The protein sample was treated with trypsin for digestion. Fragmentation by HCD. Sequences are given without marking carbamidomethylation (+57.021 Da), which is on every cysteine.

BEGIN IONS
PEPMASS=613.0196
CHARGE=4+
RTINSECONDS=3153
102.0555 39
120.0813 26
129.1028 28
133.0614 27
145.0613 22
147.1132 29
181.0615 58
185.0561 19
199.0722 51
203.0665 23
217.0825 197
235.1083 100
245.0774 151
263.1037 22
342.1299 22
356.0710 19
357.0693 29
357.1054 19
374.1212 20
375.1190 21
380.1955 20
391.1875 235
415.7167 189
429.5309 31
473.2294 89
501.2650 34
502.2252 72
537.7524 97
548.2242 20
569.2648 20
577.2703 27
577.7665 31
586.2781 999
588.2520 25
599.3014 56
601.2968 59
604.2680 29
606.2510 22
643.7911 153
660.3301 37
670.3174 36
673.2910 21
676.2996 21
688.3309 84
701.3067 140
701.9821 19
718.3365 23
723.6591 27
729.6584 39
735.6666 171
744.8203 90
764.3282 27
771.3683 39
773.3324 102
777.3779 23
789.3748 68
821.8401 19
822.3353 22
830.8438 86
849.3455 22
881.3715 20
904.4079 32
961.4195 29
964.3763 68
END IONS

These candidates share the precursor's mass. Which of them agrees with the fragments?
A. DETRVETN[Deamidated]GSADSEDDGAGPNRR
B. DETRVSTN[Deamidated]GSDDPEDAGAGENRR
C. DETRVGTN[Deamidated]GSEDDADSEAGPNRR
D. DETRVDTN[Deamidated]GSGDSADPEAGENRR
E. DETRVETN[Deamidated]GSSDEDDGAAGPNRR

DETRVSTN[Deamidated]GSDDPEDAGAGENRR, choice B. Tally of matched b and y ions: 5 for A, 22 for B, 5 for C, 5 for D and 5 for E.

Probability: 0.99
Marked peaks: 380.1955 -> y7++, 415.7167 -> y8++, 473.2294 -> y9++, 537.7524 -> y10++, 586.2781 -> y11++, 391.1875 -> y11+++, 643.7911 -> y12++, 429.5309 -> y12+++, 701.3067 -> y13++, 744.8203 -> y14++, 773.3324 -> y15++, 830.8438 -> y16++, 881.3715 -> y17++, 701.9821 -> y20+++, 735.6666 -> y21+++, 245.0774 -> b2, 502.2252 -> b4, 601.2968 -> b5, 688.3309 -> b6, 789.3748 -> b7, 904.4079 -> b8, 961.4195 -> b9, 577.2703 -> y11-H2O++, 577.7665 -> y11-NH3++, 764.3282 -> y15-H2O++, 821.8401 -> y16-H2O++, 822.3353 -> y16-NH3++, 670.3174 -> b6-H2O, 771.3683 -> b7-H2O, 217.0825 -> a2, 660.3301 -> a6, 145.0613 -> int(GS), 185.0561 -> int(SD-H2O), 203.0665 -> int(SD), 342.1299 -> int(DPE), 102.0555 -> imm E